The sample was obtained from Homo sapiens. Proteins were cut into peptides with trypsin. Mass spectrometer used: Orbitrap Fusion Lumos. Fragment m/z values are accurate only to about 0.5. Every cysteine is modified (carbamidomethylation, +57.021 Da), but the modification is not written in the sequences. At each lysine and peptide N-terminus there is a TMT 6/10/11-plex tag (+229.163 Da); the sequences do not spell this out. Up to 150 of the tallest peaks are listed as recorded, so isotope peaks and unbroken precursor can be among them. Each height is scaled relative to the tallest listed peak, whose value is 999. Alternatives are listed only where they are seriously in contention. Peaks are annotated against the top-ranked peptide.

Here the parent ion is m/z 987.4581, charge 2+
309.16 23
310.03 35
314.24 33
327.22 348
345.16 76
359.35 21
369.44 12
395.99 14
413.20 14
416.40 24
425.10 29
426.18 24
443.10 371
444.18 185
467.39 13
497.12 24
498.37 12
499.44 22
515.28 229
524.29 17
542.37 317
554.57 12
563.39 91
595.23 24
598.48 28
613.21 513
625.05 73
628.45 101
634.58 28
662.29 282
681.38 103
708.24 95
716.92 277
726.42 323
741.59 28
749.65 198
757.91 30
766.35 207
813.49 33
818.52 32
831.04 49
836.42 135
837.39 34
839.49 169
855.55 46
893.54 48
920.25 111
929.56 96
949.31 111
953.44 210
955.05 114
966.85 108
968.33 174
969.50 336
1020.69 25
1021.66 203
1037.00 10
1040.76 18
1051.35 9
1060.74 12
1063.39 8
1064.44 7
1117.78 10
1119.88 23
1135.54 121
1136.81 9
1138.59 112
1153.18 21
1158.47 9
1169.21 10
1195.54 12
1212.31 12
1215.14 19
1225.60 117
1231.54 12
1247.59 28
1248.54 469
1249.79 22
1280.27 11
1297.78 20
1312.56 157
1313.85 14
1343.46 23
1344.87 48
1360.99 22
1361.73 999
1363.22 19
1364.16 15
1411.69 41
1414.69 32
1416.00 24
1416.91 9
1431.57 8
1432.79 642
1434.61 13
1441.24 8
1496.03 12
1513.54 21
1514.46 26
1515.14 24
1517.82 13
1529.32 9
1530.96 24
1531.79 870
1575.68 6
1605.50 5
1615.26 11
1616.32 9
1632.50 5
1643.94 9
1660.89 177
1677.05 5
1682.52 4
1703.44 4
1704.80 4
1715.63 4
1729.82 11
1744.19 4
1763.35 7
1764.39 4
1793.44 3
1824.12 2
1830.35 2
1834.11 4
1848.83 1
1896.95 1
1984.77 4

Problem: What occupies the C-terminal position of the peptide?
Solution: Residue: glutamine (Q).

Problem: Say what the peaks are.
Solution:
* 314.24 = y2
* 443.10 = y3
* 542.37 = y4
* 613.21 = y5
* 726.42 = y6
* 839.49 = y7
* 953.44 = y8
* 1138.59 = y10
* 1225.60 = y11
* 1312.56 = y12
* 1411.69 = y13
* 359.35 = b1
* 416.40 = b2
* 563.39 = b3
* 662.29 = b4
* 836.42 = b6
* 893.54 = b7
* 1021.66 = b8
* 1135.54 = b9
* 1248.54 = b10
* 1361.73 = b11
* 1432.79 = b12
* 1531.79 = b13
* 1660.89 = b14
* 345.16 = y3-H3PO4
* 425.10 = y3-H2O
* 515.28 = y5-H3PO4
* 595.23 = y5-H2O
* 628.45 = y6-H3PO4
* 708.24 = y6-H2O
* 741.59 = y7-H3PO4
* 855.55 = y8-H3PO4
* 1517.82 = y15-H3PO4
* 818.52 = b6-H2O
* 1414.69 = b12-H2O
* 1729.82 = b15-H3PO4
* 837.39 = b6 13C

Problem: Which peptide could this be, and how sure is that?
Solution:
1. EGM(+15.99)VSSGQNLLAVES(+79.97)Q: 99%

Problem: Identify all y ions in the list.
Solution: y2, y3, y4, y5, y6, y7, y8, y10, y11, y12 and y13.

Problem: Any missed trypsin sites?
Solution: Count: 0.

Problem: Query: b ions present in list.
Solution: b1, b2, b3, b4, b6, b7, b8, b9, b10, b11, b12, b13 and b14.